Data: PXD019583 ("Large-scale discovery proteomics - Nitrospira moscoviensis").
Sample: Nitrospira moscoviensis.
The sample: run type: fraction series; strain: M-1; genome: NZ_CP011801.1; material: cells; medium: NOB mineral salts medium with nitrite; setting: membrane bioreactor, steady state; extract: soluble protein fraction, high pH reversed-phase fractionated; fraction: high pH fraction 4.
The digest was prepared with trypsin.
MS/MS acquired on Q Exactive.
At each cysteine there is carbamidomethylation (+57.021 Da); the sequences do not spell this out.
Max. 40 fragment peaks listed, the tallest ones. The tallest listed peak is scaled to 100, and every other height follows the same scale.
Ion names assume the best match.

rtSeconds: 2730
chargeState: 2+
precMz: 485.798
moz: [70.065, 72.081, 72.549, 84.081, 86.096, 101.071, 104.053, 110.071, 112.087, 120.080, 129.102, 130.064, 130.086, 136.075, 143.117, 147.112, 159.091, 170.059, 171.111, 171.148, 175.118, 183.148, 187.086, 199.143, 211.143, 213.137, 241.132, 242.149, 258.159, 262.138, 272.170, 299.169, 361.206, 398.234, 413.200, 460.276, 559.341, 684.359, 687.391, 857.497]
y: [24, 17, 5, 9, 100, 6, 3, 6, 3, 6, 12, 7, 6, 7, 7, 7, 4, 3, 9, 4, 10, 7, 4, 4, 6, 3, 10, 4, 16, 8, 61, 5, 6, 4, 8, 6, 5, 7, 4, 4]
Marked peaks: [(147.112, "y1"), (262.138, "y2"), (361.206, "y3"), (460.276, "y4"), (559.341, "y5"), (857.497, "y8"), (171.111, "b2"), (129.102, "y1-H2O"), (130.086, "y1-NH3"), (143.117, "a2"), (171.148, "internal-VV-CO"), (199.143, "internal-VV"), (242.149, "internal-LQ"), (299.169, "internal-GLQ"), (398.234, "internal-GLQV"), (72.081, "immonium V"), (84.081, "immonium K-NH3"), (86.096, "immonium L/I"), (101.071, "immonium Q")]
Interpretation: LGLQVVVDK
Confidence in the match: confident, 99%
Alternative assignments: none
PTMs: none
Molecular formula: C44H79N11O13
Calculated monoisotopic mass: 969.5859 Da
Source protein: Putative Outer membrane chaperone Skp (Modular protein) (NITMOv2_3539, A0A0K2GG71)
Position in protein: 201-209
Protein's organism: Nitrospira moscoviensis
Observed mass: 969.581 Da
Order taken from the database: L3-Q4